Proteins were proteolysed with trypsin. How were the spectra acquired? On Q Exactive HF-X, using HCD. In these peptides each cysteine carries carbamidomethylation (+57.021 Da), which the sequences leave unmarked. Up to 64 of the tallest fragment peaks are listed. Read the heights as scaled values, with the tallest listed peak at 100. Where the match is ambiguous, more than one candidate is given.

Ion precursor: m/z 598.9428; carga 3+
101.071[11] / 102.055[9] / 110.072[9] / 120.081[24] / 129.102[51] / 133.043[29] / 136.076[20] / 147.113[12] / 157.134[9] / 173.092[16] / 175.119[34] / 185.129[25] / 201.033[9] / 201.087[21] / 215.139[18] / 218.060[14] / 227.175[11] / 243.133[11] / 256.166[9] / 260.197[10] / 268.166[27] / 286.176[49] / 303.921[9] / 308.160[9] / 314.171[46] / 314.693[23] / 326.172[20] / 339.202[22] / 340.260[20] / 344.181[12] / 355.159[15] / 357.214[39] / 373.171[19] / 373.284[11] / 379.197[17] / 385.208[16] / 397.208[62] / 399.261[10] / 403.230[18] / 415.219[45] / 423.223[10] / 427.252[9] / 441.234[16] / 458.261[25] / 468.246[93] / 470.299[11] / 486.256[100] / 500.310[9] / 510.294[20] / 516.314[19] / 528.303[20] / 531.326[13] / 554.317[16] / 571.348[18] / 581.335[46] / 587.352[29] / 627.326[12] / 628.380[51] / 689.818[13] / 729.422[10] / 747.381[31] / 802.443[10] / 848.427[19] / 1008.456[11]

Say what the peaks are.
Imm-C(cam) = 133.043, y1 = 175.119, b2 = 218.060, b6++ = 314.171, y3 = 403.230, y4 = 516.314, y5 = 587.352, b6 = 627.326, y11++ = 689.818, y6 = 747.381, y7 = 848.427, y8 = 1008.456

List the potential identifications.
GCAKPLCCTCALLDR
Estimated confidence: secure, 99%

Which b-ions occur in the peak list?
b2 and b6.

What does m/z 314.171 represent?
What appears at m/z 314.171 is b6++, namely the first 6 residues (GCAKPL), charge 2+.

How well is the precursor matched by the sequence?
The error is +1.2 ppm relative to the theoretical m/z of 598.9421.